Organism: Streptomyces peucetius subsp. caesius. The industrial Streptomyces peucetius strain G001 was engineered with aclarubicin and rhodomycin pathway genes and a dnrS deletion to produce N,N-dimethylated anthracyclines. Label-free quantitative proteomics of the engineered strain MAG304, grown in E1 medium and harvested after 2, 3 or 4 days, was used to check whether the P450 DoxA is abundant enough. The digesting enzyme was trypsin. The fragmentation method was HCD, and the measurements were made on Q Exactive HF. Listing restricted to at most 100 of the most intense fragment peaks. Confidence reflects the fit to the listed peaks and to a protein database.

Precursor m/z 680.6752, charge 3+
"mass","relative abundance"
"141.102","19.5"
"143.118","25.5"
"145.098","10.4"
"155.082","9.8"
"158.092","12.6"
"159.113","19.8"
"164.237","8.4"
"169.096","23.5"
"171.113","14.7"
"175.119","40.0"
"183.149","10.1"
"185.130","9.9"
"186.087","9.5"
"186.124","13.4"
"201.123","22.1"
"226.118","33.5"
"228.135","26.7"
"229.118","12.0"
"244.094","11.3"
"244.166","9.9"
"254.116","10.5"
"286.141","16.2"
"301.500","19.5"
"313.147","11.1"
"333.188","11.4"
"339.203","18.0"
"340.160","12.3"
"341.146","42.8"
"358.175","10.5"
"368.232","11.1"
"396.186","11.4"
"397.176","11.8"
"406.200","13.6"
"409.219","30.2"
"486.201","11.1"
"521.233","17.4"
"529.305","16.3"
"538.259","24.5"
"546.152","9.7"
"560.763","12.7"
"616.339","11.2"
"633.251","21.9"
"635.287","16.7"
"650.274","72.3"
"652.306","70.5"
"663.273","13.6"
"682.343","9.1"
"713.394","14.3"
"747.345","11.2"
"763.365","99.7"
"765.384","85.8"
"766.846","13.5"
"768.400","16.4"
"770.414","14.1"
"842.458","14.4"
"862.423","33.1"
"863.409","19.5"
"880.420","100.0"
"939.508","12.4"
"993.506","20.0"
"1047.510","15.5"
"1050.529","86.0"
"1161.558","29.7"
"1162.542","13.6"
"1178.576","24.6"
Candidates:
- [Carbamidomethyl]-DGKYEIVQGLDINEFSR: 60%
- DGK[Carbamidomethyl]YEIVQGLDINEFSR: 10%
Interpreted peaks (best match): int. GL-CO 143.12; y1-NH3 158.09; int. GL 171.11; y1 175.12; int. QG 186.09; int. GK 186.12; int. LD-CO 201.12; int. VQ 228.14; int. LD 229.12; int. NE 244.09; int. GLD 286.14; b3-H2O 340.16; b3-NH3 341.15; b3 358.18; int. YEI 406.20; y3 409.22; b4 521.23; y4 538.26; b5-NH3 633.25; y5-NH3 635.29; b5 650.27; y5 652.31; b6 763.37; y6 765.38; b7 862.42; y7 880.42; y8 993.51; b9 1047.51; y9 1050.53; y10-NH3 1161.56; y10 1178.58